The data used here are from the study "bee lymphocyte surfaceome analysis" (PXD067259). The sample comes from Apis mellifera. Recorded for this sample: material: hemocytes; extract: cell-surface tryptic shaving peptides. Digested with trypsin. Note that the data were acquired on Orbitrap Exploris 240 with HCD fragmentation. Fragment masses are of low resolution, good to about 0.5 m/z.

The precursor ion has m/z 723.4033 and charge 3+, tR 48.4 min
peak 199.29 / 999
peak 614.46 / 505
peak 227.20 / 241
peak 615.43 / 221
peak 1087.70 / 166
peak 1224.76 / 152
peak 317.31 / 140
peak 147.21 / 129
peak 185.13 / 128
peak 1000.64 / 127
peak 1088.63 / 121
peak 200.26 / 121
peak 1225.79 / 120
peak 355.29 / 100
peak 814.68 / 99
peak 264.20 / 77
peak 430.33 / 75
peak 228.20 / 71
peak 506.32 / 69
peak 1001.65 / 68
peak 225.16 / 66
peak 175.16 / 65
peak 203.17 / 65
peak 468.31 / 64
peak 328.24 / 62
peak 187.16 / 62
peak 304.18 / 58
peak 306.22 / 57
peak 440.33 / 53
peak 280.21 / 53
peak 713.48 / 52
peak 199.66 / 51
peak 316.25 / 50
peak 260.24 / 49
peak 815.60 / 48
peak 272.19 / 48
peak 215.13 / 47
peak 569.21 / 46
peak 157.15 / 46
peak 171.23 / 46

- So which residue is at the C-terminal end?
  Lysine, i.e. K.

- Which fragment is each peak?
  * 147.21 = y1 +K
* 260.24 = y2 +I
* 317.31 = y3 +G
* 430.33 = y4 +L
* 614.46 = y6 +PS
* 713.48 = y7 +V
* 814.68 = y8 +T
* 1000.64 = y9 +W
* 1087.70 = y10 +S
* 1224.76 = y11 +H
* 227.20 = b2 +LI
* 328.24 = b3 +T
* 199.29 = a2
* 615.43 = y6+i
* 815.60 = y8+i
* 1001.65 = y9+i
* 1088.63 = y10+i
* 1225.79 = y11+i

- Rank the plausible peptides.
  LITTSTDVIHSWTVPSLGIK
Confidence: very high, 99%
Also possible: none close

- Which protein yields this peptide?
  Cytochrome c oxidase subunit 2 (COX2, A0A0S2LT58), residues 150 to 169; the same sequence is also encoded elsewhere (other genes: 1).

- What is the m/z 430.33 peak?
  Identity of m/z 430.33: y4 - the last 4 residues (LGIK), charge 1+.

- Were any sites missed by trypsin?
  No missed sites.